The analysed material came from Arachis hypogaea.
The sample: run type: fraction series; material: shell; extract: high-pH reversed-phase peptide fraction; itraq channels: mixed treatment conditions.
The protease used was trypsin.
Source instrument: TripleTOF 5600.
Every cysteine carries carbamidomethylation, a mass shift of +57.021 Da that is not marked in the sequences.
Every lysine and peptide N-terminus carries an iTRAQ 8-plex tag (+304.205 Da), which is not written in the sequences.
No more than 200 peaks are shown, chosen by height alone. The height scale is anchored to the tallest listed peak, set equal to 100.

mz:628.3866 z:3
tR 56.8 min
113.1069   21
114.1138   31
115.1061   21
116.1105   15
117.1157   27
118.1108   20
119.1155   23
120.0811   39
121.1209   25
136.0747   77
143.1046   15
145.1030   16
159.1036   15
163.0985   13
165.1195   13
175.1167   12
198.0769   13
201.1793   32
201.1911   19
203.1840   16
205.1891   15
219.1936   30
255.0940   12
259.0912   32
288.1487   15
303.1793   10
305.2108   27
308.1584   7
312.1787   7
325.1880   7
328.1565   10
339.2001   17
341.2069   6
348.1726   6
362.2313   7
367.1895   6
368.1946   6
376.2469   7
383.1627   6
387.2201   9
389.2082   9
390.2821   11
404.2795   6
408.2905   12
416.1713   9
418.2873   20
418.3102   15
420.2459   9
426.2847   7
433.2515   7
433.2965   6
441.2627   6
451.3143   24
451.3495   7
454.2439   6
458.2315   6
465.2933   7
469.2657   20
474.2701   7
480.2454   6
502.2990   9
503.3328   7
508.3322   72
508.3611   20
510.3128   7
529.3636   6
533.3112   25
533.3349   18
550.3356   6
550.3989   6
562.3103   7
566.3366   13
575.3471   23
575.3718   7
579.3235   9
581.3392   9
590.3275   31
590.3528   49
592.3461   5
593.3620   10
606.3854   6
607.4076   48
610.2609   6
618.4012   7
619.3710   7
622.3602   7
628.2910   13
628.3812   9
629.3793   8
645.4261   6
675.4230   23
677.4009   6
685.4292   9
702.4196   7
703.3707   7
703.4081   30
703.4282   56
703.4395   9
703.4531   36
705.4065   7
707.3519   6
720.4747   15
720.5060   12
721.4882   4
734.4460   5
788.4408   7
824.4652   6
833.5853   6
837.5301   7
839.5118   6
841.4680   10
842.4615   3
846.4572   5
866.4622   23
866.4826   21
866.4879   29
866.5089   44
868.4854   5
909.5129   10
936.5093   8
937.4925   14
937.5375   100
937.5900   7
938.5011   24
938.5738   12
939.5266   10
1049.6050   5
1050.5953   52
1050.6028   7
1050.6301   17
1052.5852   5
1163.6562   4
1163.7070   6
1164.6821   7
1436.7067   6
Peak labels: 937.5375 -> b6; 136.0747 -> Y immonium; 508.3322 -> y2; 703.4282 -> b4; 590.3528 -> b3; 607.4076 -> y3; 703.4531 -> y4-NH3; 114.1138 -> reporter ion; 866.4879 -> b5; 117.1157 -> reporter ion; 305.2108 -> cleaved tag; 121.1209 -> reporter ion; 451.3143 -> y1; 119.1155 -> reporter ion; 115.1061 -> reporter ion; 113.1069 -> reporter ion; 118.1108 -> reporter ion; 116.1105 -> reporter ion; 720.5060 -> y4; 685.4292 -> b4-H2O; 1050.6028 -> b7; 1163.7070 -> b8; 833.5853 -> y5
Proposed peptide: LDGIYALLLVGK
Est. probability: 99%
Modified residues: only the fixed ones; Formula: C75[13C]14H151N19[15N]2O22; Monoisotopic mass: 1882.1753 Da; Matched intensity: 36%; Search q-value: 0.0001; Residues whose order the peaks leave open: L1-G3